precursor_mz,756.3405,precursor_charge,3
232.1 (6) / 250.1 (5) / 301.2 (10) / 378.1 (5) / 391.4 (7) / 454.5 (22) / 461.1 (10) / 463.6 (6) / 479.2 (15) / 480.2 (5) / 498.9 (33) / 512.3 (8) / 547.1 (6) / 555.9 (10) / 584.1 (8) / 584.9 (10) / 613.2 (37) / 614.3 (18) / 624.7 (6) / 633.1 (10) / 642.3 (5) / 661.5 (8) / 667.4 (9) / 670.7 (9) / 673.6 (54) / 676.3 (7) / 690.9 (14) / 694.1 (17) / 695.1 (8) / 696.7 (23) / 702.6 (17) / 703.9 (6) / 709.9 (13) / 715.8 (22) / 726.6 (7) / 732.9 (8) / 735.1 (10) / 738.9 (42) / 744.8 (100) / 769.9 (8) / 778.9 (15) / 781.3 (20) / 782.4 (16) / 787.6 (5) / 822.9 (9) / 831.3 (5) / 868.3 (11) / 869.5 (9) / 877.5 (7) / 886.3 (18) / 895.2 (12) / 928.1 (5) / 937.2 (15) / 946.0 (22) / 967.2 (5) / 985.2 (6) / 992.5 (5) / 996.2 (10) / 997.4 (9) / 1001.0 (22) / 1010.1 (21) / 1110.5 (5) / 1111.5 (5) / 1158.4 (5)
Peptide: (+229.16)-APNTPASGANGDGSM(+15.99)SQTQSGS (0.99)
Molecular formula: C85[13C]4H144N27[15N]O39S
Calculated mass: 2265.9971 Da
Explained intensity: 31%
Bonds covered: 14 of 21
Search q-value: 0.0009
From protein: Protease 1 (P15636)
Organism: Achromobacter lyticus
Observed mass: 2266.000 Da
Cleavage: one end was not made by the enzyme
Fragment assignments: 232.1 is y3-18 | 250.1 is y3 | 301.2 is b1 | 378.1 is y4 | 461.1 is y5-18 | 479.2 is y5 | 480.2 is y5+i | 498.9 is b9^2 | 512.3 is b3 | 555.9 is b10^2 | 584.1 is b11^2 | 613.2 is b4 | 614.3 is b4+i | 670.7 is b13^2 | 676.3 is y7-18 | 694.1 is y7 | 695.1 is y7+i | 781.3 is b6 | 868.3 is b7 | 895.2 is b17^2 | 928.1 is y9 | 967.2 is y10-18 | 985.2 is y10 | 1110.5 is b10

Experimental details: The sample is from Homo sapiens. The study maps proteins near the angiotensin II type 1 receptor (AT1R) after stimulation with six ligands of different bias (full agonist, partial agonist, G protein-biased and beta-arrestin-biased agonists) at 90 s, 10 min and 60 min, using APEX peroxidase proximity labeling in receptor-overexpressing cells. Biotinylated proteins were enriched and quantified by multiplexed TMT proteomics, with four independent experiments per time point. The sample: material: cells (streptavidin-enriched proximity-labeled proteins); genotype: doxycycline-inducible AT1R-APEX overexpression; extract: biotin-streptavidin enrichment; method: TMT multiplexed labeling, Orbitrap. The protease here was trypsin. Precursors were fragmented using CID. The fragment scans are low resolution (about ±0.5 m/z).